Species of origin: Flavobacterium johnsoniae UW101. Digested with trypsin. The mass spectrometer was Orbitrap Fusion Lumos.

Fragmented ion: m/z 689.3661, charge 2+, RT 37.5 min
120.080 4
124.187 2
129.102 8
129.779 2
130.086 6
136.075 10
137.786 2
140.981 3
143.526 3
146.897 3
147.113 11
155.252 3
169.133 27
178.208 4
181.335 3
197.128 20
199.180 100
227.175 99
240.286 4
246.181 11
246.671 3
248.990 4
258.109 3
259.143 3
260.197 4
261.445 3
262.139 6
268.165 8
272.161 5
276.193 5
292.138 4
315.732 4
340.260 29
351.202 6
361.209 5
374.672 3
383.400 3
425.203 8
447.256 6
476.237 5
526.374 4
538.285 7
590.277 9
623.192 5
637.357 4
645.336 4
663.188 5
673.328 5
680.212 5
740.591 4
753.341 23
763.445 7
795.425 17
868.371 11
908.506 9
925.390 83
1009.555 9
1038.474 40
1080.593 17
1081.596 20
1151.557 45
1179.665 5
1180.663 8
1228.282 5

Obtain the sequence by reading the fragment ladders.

Neutral mass 1376.718 Da (precursor m/z 689.3661, 2+).

y ions, from the C-terminus, starting at water plus a proton (19.018):
y1 147.113: +128.095 = K
y2 246.181: +99.068 = V
y3 361.209: +115.028 = D
y4 476.237: +115.028 = D
y5 590.277: +114.040 = N
y6 753.341: +163.064 = Y
y7 868.371: +115.030 = D
y8 925.390: +57.019 = G
y9 1038.474: +113.084 = L/I
y10 1151.557: +113.083 = L/I
Beyond the last y ion, up to the whole peptide (MH+): 226.17 = a mass that would fit L/I + L/I

The b ions, taken from the N-terminus, build up from a proton (1.007):
b2 227.175: +226.168 = a mass that would fit L/I + L/I
b3 340.260: +113.085 = L/I

The steps fix [226.168 Da]LLGDYNDDVK, where a mass stands for residues that they leave open. L stands for leucine or isoleucine, which have the same mass.

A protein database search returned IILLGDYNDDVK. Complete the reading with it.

226.168 = II (calculated 226.168)
Its calculated mass is 1376.719 Da, and the precursor gives 1376.718.

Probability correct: 0.99
Peak labels:
129.102 → y1-H2O
130.086 → y1-NH3
136.075 → imm(Y)
147.113 → y1
199.180 → a2
227.175 → b2
246.181 → y2
340.260 → b3
361.209 → y3
476.237 → y4
590.277 → y5
753.341 → y6
868.371 → y7
925.390 → y8
1038.474 → y9
1151.557 → y10